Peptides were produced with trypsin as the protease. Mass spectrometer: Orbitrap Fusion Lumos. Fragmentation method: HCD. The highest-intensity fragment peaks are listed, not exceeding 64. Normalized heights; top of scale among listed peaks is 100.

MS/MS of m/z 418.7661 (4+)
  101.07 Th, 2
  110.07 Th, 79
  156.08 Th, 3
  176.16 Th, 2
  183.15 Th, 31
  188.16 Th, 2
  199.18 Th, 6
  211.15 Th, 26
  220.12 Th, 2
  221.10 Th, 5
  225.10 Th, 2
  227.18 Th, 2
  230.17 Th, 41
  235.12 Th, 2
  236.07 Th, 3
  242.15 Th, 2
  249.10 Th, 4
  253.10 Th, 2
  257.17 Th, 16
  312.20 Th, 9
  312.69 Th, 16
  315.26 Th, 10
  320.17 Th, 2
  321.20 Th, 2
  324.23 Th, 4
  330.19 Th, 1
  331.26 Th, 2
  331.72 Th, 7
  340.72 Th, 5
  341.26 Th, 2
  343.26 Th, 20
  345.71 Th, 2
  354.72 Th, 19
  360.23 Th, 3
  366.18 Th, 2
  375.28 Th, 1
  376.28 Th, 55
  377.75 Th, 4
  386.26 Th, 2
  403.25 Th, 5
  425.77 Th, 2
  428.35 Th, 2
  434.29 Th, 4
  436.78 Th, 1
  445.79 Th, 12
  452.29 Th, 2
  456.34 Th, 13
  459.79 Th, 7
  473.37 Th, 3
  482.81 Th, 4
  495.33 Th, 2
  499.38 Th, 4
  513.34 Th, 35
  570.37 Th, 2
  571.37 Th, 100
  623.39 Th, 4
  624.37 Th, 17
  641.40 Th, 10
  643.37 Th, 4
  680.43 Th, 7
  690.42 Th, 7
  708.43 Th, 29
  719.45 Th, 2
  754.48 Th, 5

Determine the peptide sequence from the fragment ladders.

Precursor record: m/z 418.7661 | charge 4+ | neutral mass 1671.035 Da.

y ions, from the C-terminus, starting at water plus a proton (19.018):
y1 376.28: +357.26 = K(+229.16)
y2 513.34: +137.06 = H
y3 641.40: +128.06 = Q
y4 754.48: +113.08 = L/I
Delta mass, final y ion to intact peptide (MH+): 917.56 = unidentified residues

b ladder from the N-terminus, baseline proton = 1.007:
b1 343.26: +342.25 = L/I with the terminal +229.16
b2 456.34: +113.08 = L/I
b3 571.37: +115.03 = D
b4 708.43: +137.06 = H

The complement of y 754.48 lies 210.14 from b 708.43: possibly L/I + P

These singly charged ions give only part of the sequence: [+229.1629]-LLDH[gap 210.14]LQHK[+229.1629]. Read L as L or I.

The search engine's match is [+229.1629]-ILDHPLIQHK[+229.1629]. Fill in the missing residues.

Gap 210.14 -> PL (210.137)
The whole peptide comes to 1671.024 Da, against 1671.035 measured.

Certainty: confident, 99%
Fragment ions:
101.07 Imm-Q
110.07 Imm-H
183.15 int. PL-CO
199.18 int. LI-CO
211.15 int. PL
225.10 int. DH-CO
227.18 int. LI
230.17 whole tag
235.12 int. HP
242.15 int. IQ
253.10 int. DH
257.17 y2^2
312.69 y3-NH3^2
315.26 a1
321.20 y3^2
324.23 int. PLI
343.26 b1
345.71 b4-H2O^2
354.72 b4^2
366.18 int. LDH
376.28 y1
377.75 y4^2
403.25 b5^2
425.77 y5-NH3^2
428.35 a2
434.29 y5^2
452.29 int. PLIQ
456.34 b2
459.79 b6^2
482.81 y6^2
495.33 y2-H2O
513.34 y2
571.37 b3
623.39 y3-H2O
624.37 y3-NH3
641.40 y3
680.43 a4
690.42 b4-H2O
708.43 b4
754.48 y4